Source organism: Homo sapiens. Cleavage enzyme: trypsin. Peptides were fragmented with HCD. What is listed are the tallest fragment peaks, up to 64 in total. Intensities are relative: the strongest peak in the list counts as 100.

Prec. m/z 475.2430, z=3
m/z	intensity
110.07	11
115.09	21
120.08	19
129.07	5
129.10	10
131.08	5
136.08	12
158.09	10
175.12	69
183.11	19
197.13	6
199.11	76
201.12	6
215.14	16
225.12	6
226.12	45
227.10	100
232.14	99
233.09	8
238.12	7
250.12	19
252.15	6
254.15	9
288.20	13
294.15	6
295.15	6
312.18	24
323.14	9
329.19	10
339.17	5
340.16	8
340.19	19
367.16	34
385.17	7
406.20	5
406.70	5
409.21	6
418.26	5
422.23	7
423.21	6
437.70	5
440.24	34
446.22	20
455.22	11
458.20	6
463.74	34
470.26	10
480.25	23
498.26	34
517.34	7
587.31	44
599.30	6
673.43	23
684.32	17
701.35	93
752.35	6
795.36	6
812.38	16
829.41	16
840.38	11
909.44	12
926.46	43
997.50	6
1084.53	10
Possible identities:
  PEISAPQNFQHR | 99%
Formula: C62H94N20O19
Error: +4.7 ppm
Intensity explained: 67%
Bond coverage: 10 of 11
Organism: Homo sapiens
Observed mass: 1422.707 Da
Residues the ladder does not order: P1-E2
Explained peaks:
175.12  y1
312.18  y2
440.24  y3
587.31  y4
701.35  y5
829.41  y6
926.46  y7
463.74  y7^2+
997.50  y8
1084.53  y9
227.10  b2
340.19  b3
498.26  b5
158.09  y1-NH3
295.15  y2-NH3
422.23  y3-H2O
423.21  y3-NH3
684.32  y5-NH3
812.38  y6-NH3
406.70  y6-NH3^2+
909.44  y7-NH3
455.22  y7-NH3^2+
409.21  b4-H2O
480.25  b5-H2O
199.11  a2
470.26  a5
183.11  internal IS-H2O
201.12  internal IS
226.12  internal PQ
752.35  internal PQNFQH
110.07  imm(H)
120.08  imm(F)